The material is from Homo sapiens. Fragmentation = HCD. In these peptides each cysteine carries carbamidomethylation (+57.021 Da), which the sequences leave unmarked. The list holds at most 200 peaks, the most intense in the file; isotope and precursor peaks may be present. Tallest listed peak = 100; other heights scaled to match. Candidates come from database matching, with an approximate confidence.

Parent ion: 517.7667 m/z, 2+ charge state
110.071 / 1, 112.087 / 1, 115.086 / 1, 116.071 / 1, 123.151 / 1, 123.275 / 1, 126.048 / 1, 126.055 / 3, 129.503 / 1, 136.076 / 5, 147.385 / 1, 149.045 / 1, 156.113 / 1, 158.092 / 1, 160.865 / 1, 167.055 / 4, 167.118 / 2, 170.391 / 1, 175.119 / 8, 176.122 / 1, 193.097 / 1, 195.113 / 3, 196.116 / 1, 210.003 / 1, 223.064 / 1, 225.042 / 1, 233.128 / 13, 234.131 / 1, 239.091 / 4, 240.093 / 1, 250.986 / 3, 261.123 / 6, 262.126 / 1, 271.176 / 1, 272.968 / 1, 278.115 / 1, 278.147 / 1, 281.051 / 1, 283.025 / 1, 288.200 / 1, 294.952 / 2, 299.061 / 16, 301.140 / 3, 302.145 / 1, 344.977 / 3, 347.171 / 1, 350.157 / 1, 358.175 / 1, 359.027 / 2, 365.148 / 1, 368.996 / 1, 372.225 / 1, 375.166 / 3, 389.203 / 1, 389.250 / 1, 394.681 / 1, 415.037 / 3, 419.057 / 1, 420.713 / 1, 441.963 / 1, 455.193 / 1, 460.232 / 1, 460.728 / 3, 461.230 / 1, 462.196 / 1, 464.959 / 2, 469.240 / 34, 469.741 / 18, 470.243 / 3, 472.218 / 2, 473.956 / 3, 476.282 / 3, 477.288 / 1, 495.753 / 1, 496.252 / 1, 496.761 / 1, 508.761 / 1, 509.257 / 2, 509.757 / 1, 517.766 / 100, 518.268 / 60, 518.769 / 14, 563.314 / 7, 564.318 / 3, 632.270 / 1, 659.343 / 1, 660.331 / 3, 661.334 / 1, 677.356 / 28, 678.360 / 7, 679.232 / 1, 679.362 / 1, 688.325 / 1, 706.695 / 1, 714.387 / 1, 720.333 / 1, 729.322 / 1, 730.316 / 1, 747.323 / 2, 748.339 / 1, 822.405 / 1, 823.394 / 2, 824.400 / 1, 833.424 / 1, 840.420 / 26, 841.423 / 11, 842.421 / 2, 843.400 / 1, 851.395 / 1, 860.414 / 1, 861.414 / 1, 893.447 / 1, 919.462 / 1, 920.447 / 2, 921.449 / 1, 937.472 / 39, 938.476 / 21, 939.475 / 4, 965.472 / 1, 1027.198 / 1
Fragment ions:
175.119 → y1
288.200 → y2
389.250 → y3
476.282 → y4
563.314 → y5
677.356 → y6
840.420 → y7
420.713 → y7^2+
937.472 → y8
469.240 → y8^2+
195.113 → b2
358.175 → b3
472.218 → b4
747.323 → b7
860.414 → b8
158.092 → y1-NH3
271.176 → y2-NH3
372.225 → y3-NH3
659.343 → y6-H2O
660.331 → y6-NH3
822.405 → y7-H2O
823.394 → y7-NH3
919.462 → y8-H2O
920.447 → y8-NH3
460.232 → y8-H2O^2+
460.728 → y8-NH3^2+
455.193 → b4-NH3
729.322 → b7-H2O
167.118 → a2
508.761 → prec-H2O^2+
509.257 → prec-NH3^2+
517.766 → prec^2+
233.128 → int. PY-CO
261.123 → int. PY
278.115 → int. YN
375.166 → int. PYN
389.203 → int. SSTI
462.196 → int. PYNS
112.087 → immonium R-NH3
136.076 → immonium Y
176.122 → y1 isotope
196.116 → b2 isotope
234.131 → int. PY-CO isotope
262.126 → int. PY isotope
461.230 → y8-NH3^2+ isotope
469.741 → y8^2+ isotope
470.243 → y8^2+ 2nd isotope
477.288 → y4 isotope
509.757 → prec-NH3^2+ isotope
518.268 → prec^2+ isotope
518.769 → prec^2+ 2nd isotope
564.318 → y5 isotope
661.334 → y6-NH3 isotope
678.360 → y6 isotope
679.362 → y6 2nd isotope
824.400 → y7-NH3 isotope
841.423 → y7 isotope
842.421 → y7 2nd isotope
861.414 → b8 isotope
921.449 → y8-NH3 isotope
938.476 → y8 isotope
939.475 → y8 2nd isotope
Putative peptide: PPYNSSTIR
Est. probability: 0.99
Competing matches: -
Formula: C45H71N13O15
Share of listed intensity explained: 87%
Backbone bonds with an ion: 8 of 8
Source protein: Lariat debranching enzyme (DBR1, Q9UK59)
Precursor neutral mass: 1033.519 Da